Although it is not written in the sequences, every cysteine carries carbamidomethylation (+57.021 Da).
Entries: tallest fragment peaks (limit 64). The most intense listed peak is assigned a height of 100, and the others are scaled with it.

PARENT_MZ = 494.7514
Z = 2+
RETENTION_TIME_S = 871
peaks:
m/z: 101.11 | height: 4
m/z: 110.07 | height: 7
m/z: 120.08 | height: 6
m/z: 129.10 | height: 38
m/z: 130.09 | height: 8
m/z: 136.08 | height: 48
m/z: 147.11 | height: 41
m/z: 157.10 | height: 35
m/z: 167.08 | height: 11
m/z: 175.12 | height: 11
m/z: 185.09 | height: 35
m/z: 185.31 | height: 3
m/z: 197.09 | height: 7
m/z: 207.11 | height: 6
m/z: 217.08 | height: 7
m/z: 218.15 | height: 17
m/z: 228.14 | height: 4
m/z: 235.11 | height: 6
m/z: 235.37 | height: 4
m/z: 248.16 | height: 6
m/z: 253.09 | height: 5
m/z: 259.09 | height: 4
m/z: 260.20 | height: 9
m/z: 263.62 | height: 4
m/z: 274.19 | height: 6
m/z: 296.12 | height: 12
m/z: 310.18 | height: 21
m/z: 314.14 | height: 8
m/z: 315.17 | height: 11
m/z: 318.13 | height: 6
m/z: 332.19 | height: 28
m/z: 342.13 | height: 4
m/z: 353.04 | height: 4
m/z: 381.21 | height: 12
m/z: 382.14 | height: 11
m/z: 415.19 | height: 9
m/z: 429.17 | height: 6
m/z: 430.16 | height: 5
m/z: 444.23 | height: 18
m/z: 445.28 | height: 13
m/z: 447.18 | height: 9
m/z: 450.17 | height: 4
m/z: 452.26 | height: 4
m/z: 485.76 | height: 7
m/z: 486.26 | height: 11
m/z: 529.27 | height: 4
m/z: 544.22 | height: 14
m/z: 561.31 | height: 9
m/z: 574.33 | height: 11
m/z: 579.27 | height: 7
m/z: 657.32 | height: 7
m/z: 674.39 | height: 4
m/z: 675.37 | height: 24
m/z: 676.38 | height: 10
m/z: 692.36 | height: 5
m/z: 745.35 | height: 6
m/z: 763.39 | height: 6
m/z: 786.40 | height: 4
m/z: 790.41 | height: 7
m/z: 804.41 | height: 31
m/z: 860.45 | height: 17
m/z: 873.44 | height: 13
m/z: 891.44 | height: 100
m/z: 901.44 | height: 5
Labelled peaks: {"101.11": "imm. K", "129.10": "y1-H2O+", "130.09": "y1-NH3+", "147.11": "y1+", "157.10": "a2+", "167.08": "b2-H2O+", "185.09": "b2+", "217.08": "int SE", "218.15": "y2+", "296.12": "b3-H2O+", "314.14": "b3+", "315.17": "y3-NH3+", "318.13": "int SET", "332.19": "y3+", "415.19": "b4+", "445.28": "y4+", "447.18": "int SETE", "544.22": "b5+", "574.33": "y5+", "657.32": "b6+", "675.37": "y6+", "786.40": "y7-H2O+", "804.41": "y7+", "873.44": "y8-H2O+", "891.44": "y8+"}
First choice: PSETEINAK (very strong)
Modifications: none; Chemical formula: C41H69N11O17; Calculated monoisotopic mass: 987.4873 Da; Precursor error: +1.0 ppm; Matched intensity: 61%; Cleavages seen: 8 of 8; From protein: Intermembrane lipid transfer protein VPS13A (VPS13A, Q96RL7); Species: Homo sapiens; Neutral mass: 987.488 Da; Stretches of unproven order: none

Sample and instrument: Species of origin: Homo sapiens. Enzymatic digestion was performed using trypsin. Fragmentation = HCD.